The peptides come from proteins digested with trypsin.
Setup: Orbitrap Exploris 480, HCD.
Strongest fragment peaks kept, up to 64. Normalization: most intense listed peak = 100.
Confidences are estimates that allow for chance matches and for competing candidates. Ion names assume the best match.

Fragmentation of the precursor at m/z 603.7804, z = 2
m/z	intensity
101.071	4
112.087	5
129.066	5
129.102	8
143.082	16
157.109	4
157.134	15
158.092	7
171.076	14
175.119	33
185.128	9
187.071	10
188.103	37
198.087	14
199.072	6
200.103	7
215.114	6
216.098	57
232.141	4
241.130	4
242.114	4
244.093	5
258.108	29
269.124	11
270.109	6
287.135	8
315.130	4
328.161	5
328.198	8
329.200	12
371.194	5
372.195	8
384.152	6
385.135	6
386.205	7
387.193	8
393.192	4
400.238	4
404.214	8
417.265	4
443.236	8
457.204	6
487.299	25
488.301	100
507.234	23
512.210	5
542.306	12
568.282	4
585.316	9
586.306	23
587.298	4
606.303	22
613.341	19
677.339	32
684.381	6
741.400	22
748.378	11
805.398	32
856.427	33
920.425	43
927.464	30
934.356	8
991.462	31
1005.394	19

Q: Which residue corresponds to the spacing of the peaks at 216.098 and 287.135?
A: That is a gap of 71.037, so it matches alanine (A) (residue mass 71.037).

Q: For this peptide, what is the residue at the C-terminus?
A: Arginine, written R.

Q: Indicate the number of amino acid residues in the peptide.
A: 12 residues in total.

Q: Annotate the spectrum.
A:
  101.071 int. GA-CO
  112.087 Imm-R-NH3
  129.066 int. GA
  143.082 int. AA
  157.109 y1-H2O
  158.092 y1-NH3
  175.119 y1
  187.071 int. AD
  188.103 a2
  198.087 b2-H2O
  199.072 b2-NH3
  200.103 int. GAA
  216.098 b2
  244.093 int. ADG
  269.124 b3-H2O
  270.109 b3-NH3
  287.135 b3
  315.130 int. ADGA
  384.152 b4-H2O
  385.135 b4-NH3
  393.192 y3
  443.236 y4-CH4SO
  507.234 y4
  512.210 b6-H2O
  542.306 y5-CH4SO
  606.303 y5
  613.341 y6-CH4SO
  677.339 y6
  684.381 y7-CH4SO
  741.400 y8-CH4SO
  748.378 y7
  805.398 y8
  856.427 y9-CH4SO
  920.425 y9
  927.464 y10-CH4SO
  991.462 y10

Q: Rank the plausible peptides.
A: NTADGAAVNAM[Oxidation]R
Match probability: 99%

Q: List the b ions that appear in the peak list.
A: b2 and b3.

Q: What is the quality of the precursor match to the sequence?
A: Theoretical m/z = 603.7802, thus error = +0.3 ppm.